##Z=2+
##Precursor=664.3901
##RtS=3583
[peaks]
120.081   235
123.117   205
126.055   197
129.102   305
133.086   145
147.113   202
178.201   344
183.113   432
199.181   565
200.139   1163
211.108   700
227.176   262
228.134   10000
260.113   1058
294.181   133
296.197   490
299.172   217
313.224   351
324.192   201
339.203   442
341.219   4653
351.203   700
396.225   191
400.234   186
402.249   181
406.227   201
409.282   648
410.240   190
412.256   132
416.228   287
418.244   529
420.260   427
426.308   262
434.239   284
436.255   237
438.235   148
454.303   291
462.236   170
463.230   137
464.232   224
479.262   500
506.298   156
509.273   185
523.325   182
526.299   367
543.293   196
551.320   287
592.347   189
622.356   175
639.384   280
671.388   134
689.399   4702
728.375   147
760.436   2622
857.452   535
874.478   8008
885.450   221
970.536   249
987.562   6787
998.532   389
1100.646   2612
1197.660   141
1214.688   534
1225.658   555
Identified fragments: b2 = 228.134, y8 = 874.478, y9 = 987.562, y6 = 689.399, b3 = 341.219, y7 = 760.436, y10 = 1100.646, a2 = 200.139, b2-NH3 = 211.108, y3 = 351.203, internal-II-CO = 199.181, y8-NH3 = 857.452, y11 = 1214.688, y4 = 479.262, internal-PLQ = 339.203, a3 = 313.224, y1-H2O = 129.102, b4 = 454.303, b5-NH3 = 551.320, b6 = 639.384, internal-II = 227.176, a4 = 426.308, y9-NH3 = 970.536, F immonium = 120.081, internal-INA = 299.172, y1 = 147.113, b3-NH3 = 324.192, internal-PLQGF = 543.293, internal-INAP = 396.225, internal-APLQ = 410.240, y5 = 592.347, b6-NH3 = 622.356, y4-NH3 = 462.236, y11-NH3 = 1197.660, y2 = 294.181, internal-IINA = 412.256
Candidates: {"INIINAPLQGFK": 0.99}
Mods: none
Formula: C62H102N16O16
Precursor error: -0.2 ppm
Matched intensity: 85%
Cleavages seen: 11 of 11
Source protein: Uncharacterized protein (LOC112291799, A0A2K1JIX3)
Protein's organism: Physcomitrium patens

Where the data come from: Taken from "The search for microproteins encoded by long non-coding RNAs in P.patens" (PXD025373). Species: Physcomitrium patens. Endogenous peptide extraction as described previously; LC-MS/MS on a Q Exactive HF. The sample: material: gametophore; extract: endogenous peptides. The analysis was done without digesting the sample with a protease. Instrument: Q Exactive HF (fragmentation by HCD).